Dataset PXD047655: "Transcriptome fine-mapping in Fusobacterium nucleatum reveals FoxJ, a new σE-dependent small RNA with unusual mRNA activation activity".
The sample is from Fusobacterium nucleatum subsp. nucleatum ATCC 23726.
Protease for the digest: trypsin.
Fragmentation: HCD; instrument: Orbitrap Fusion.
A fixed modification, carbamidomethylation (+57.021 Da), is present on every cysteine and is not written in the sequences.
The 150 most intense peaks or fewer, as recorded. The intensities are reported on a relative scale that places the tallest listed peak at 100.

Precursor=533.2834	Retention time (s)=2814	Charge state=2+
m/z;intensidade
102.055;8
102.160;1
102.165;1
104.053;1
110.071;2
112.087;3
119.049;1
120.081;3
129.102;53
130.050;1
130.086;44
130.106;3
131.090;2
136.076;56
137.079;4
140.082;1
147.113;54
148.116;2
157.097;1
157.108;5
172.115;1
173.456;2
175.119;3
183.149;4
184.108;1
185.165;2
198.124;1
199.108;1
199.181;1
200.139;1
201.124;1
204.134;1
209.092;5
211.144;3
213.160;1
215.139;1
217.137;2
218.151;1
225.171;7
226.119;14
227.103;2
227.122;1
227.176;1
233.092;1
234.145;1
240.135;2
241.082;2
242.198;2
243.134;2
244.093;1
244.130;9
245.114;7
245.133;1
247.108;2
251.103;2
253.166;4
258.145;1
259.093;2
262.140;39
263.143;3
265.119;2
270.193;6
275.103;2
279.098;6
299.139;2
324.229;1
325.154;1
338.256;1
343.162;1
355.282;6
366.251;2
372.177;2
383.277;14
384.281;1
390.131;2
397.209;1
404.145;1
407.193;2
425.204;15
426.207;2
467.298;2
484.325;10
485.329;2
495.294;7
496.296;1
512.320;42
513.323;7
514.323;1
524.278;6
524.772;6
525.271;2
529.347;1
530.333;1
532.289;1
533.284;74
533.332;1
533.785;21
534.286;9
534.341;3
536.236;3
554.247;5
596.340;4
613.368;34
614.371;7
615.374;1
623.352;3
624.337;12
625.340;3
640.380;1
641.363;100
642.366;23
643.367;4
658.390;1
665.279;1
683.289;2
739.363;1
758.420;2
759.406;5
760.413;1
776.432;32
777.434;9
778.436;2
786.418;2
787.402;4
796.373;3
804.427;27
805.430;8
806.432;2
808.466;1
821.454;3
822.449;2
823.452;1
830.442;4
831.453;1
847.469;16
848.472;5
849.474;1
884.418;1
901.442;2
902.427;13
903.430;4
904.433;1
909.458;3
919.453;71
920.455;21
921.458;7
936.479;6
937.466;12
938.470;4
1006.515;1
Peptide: RLLEEYDK (near certain)
Chemical formula: C47H76N12O16 | Share of listed intensity explained: 84% | Backbone bonds with an ion: 7 of 7 | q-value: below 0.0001 | Precursor neutral mass: 1064.552 Da | Order not fixed by the main ion series: none
Explained peaks: {"641.36": "b5", "533.28": "precursor^2", "919.45": "b7", "136.08": "Imm-Y", "147.11": "y1", "129.10": "y1-18", "130.09": "y1-17", "512.32": "b4", "262.14": "y2", "613.37": "a5", "776.43": "a6", "804.43": "b6", "642.37": "b5 isotope", "920.46": "b7 isotope", "533.79": "precursor^2 isotope", "425.20": "y3", "383.28": "b3", "902.43": "b7-17", "624.34": "b5-17", "484.33": "a4", "534.29": "precursor^2 2nd isotope", "244.13": "y2-18", "777.43": "a6 isotope", "805.43": "b6 isotope", "102.06": "Imm-E", "495.29": "b4-17", "921.46": "b7 2nd isotope", "513.32": "b4 isotope", "245.11": "y2-17", "614.37": "a5 isotope", "524.77": "precursor-17^2", "355.28": "a3", "279.10": "int YD", "524.28": "precursor-18^2", "270.19": "b2", "554.25": "y4", "253.17": "b2-17", "643.37": "b5 2nd isotope", "903.43": "b7-17 isotope", "137.08": "Imm-Y isotope", "787.40": "b6-17", "909.46": "y7", "536.24": "y4-18", "796.37": "y6", "112.09": "Imm-R-17", "623.35": "b5-18", "130.11": "y1-18 isotope", "625.34": "b5-17 isotope", "263.14": "y2 isotope", "148.12": "y1 isotope", "683.29": "y5", "778.44": "a6 2nd isotope", "366.25": "b3-17", "242.20": "a2", "241.08": "int EE-18", "426.21": "y3 isotope", "243.13": "int LE", "131.09": "y1-17 isotope", "786.42": "b6-18", "259.09": "int EE", "407.19": "y3-18", "901.44": "b7-18", "485.33": "a4 isotope", "251.10": "int YD-28", "372.18": "int LEE", "525.27": "precursor-17^2 isotope", "806.43": "b6 2nd isotope", "384.28": "b3 isotope", "514.32": "b4 2nd isotope", "665.28": "y5-18", "496.30": "b4-17 isotope", "904.43": "b7-17 2nd isotope", "199.18": "int LL-28", "227.18": "int LL", "615.37": "a5 2nd isotope", "215.14": "int LE-28", "245.13": "y2-18 isotope"}